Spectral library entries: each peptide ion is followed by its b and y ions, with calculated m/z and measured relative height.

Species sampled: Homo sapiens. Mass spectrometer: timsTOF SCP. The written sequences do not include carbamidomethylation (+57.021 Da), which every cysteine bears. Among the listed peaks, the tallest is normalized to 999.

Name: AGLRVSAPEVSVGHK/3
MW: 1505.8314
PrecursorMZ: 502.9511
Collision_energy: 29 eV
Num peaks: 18
284.1717 431 y2
341.1932 258 y3
376.7243 565 b8++
378.2060 316 y7++
398.2510 133 b4
426.7323 388 y8++
440.2616 252 y4
441.2456 440 b9++
527.2936 463 y5
584.3515 281 b6
612.3408 217 b13++
626.3621 319 y6
633.3517 243 y12++
655.3886 999 b7
755.4046 119 y7
852.4574 240 y8
881.4839 237 b9
980.5524 156 b10

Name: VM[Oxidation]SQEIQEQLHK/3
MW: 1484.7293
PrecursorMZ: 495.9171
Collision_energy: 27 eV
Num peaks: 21
247.1111 182 b2
284.1717 821 y2
327.6821 668 y5++
334.1431 556 b3
391.7114 579 y6++
397.2558 892 y3
462.2017 280 b4
512.7747 383 y8++
525.3143 397 y4
576.8040 411 y9++
591.2443 327 b5
620.3200 182 y10++
654.3569 999 y5
670.3192 224 b11++
693.8377 770 y11++
704.3284 411 b6
782.4155 383 y6
832.3869 313 b7
895.4996 247 y7
1024.5422 243 y8
1152.6007 103 y9

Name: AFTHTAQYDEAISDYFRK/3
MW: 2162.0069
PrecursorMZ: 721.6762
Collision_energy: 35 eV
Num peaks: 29
303.2139 93 y2
307.1765 455 y4++
408.2060 604 y6++
450.2823 451 y3
457.2194 469 b4
460.7167 214 b8++
464.7480 479 y7++
500.2665 595 y8++
518.2302 339 b9++
558.2671 641 b5
564.7878 339 y9++
582.7515 999 b10++
613.3456 362 y4
618.2700 734 b11++
622.3013 511 y10++
629.3042 251 b6
728.3726 390 y5
757.3628 395 b7
803.3808 502 y13++
815.4046 376 y6
853.9047 548 y14++
920.4261 186 b8
922.4341 270 y15++
928.4887 242 y7
972.9579 469 y16++
999.5258 283 y8
1035.4530 469 b9
1235.5327 135 b11
1243.5953 223 y10

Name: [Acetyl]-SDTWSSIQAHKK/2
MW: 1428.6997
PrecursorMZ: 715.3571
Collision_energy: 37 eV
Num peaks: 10
245.0768 903 b2
275.2078 407 y2
346.1245 599 b3
483.3038 511 y4
532.2038 533 b4
611.3624 67 y5
724.4464 548 y6
811.4785 525 y7
898.5105 999 y8
1084.5898 614 y9

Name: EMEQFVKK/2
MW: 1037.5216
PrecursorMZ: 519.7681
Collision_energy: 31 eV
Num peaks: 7
275.2078 999 y2
374.2762 797 y3
521.3446 761 y4
649.4032 975 y5
665.2599 725 b5
778.4457 583 y6
909.4863 785 y7